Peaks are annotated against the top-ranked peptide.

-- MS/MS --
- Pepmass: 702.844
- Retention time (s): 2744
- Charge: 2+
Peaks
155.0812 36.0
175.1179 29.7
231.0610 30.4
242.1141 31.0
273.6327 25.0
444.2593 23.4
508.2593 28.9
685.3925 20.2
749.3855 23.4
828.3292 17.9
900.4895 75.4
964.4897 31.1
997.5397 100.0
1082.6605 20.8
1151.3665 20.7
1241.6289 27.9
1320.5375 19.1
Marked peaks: {"y1+": 175.1179, "b2+": 231.0610, "internal PGS": 242.1141, "y4-CH4SO+": 444.2593, "y4+": 508.2593, "y6+": 749.3855, "y9-CH4SO+": 900.4895, "y9+": 964.4897, "y10-CH4SO+": 997.5397}
Call: DDLPGSAQIVM[Oxidation]SR
Assignment confidence: 0.90
Mods: oxidation on M11
Calculated mass: 1403.6715 Da
Share of listed intensity explained: 67%
Protein: Dihydrofolate reductase HdrA (hdrA, P15093)
Species: Haloferax volcanii
Residues the ladder does not order: L3-P4, G5-A7, Q8-I9, V10-S12

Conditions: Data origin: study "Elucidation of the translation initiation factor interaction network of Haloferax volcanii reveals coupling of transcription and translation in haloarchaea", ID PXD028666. Species of origin: Haloferax volcanii. The sample: material: cytoplasmic extract, nickel affinity eluate; extract: His6-tag co-affinity isolation, tryptic digest. Digestion protease: trypsin. The mass spectrometer used was LTQ Orbitrap Velos, with HCD as the fragmentation method.